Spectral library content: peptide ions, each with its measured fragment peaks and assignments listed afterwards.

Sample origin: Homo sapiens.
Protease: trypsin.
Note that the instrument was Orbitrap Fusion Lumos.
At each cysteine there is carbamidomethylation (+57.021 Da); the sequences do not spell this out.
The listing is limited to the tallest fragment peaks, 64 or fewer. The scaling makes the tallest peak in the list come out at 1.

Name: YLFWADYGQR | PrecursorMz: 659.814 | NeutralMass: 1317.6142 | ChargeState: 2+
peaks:
119.0482 / 0.024
120.0803 / 0.583 [imm F]
129.0658 / 0.032
129.1017 / 0.077
130.0652 / 0.035
136.0648 / 0.058
136.0752 / 0.761 [imm Y]
147.1128 / 0.053
159.0914 / 0.147 [imm W]
169.1328 / 0.113
171.1132 / 0.040
174.0857 / 0.035
175.0865 / 0.116
175.1185 / 0.134 [y1]
178.2173 / 0.108
187.0868 / 0.046
199.1805 / 0.049
201.1232 / 0.053
202.0809 / 0.064
205.0984 / 0.034
233.1301 / 0.051
233.1647 / 0.314 [internal LF-CO]
249.1594 / 0.968 [a2]
261.1584 / 0.109 [internal LF]
277.1547 / 0.601 [b2]
283.1420 / 0.081
288.2021 / 0.165
298.4498 / 0.036
306.1598 / 0.191 [internal FW-CO]
315.1654 / 0.048
323.9876 / 0.037
334.1548 / 0.125 [internal FW]
339.2058 / 0.042
342.6440 / 0.040
360.2006 / 0.084 [y3]
401.2308 / 0.038
424.2242 / 0.079 [b3]
499.2979 / 0.048
506.2391 / 0.045 [y4-NH3]
523.2622 / 0.555 [y4]
563.3329 / 0.045
579.3182 / 0.069
608.2812 / 0.049
614.3298 / 0.055
617.3621 / 0.141
638.2885 / 0.314 [y5]
678.3632 / 0.059
709.3268 / 0.820 [y6]
727.4188 / 0.057
729.4390 / 0.041
745.4184 / 0.146
798.4517 / 0.061
858.4977 / 0.081
895.4050 / 0.823 [y7]
972.5477 / 0.097
973.5383 / 0.047
986.5238 / 0.047
1042.4740 / 1.000 [y8]
1059.5782 / 0.342
1092.5433 / 0.076
1093.5663 / 0.055
END
Confidence: 99%

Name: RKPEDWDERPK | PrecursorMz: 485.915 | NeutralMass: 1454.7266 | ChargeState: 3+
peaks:
129.1016 / 0.526 [y1-H2O]
130.0644 / 0.172
130.0860 / 0.109 [y1-NH3]
135.5729 / 0.099
136.0753 / 0.160
159.0910 / 0.449 [imm W]
175.1184 / 0.348
185.1643 / 0.123
225.0971 / 0.142
244.1653 / 0.189 [y2]
313.6672 / 0.373 [b5^2]
392.7087 / 0.584
401.2177 / 0.157
406.7037 / 0.164 [b6^2]
407.1990 / 0.215 [y6-NH3^2]
443.2173 / 0.185
464.2236 / 0.155 [b7^2]
479.9136 / 0.207 [p-H2O^3]
480.2418 / 0.140 [p-NH3^3]
511.3012 / 0.284 [b4]
529.3087 / 0.577 [y4]
608.3127 / 0.203 [b5-H2O]
626.3252 / 0.521 [b5]
644.3352 / 1.000 [y5]
746.3206 / 0.328
803.2798 / 0.136
830.4135 / 0.386 [y6]
945.4455 / 0.184 [y7]
1074.4910 / 0.160 [y8]
1172.5498 / 0.163
END
Confidence: 99%